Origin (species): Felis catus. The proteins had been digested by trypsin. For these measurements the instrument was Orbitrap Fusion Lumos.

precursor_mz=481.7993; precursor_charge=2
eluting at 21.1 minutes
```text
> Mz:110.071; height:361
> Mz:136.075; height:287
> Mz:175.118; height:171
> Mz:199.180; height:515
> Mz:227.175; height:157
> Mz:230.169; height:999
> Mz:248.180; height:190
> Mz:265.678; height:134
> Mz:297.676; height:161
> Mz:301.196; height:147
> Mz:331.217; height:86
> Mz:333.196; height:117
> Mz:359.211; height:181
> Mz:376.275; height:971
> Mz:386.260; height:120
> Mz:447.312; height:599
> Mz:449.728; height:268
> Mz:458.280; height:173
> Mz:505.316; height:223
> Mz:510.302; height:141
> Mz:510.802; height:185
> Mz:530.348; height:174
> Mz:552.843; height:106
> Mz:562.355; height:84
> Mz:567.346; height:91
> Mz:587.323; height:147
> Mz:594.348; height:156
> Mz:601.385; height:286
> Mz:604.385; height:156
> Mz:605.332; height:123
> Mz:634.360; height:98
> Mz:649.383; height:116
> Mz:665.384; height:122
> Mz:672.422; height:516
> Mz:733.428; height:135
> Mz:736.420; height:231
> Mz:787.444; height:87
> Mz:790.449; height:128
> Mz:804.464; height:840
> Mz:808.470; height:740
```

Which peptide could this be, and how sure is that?
  IIAAM(+15.99)AK(+229.16) 99%

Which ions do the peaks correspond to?
376.275  y1
447.312  y2
594.348  y3
665.384  y4
333.196  y4^2
736.420  y5
227.175  b2
587.323  b6
530.348  y3-CH4SO
601.385  y4-CH4SO
301.196  y4-CH4SO^2
672.422  y5-CH4SO
199.180  a2
230.169  whole tag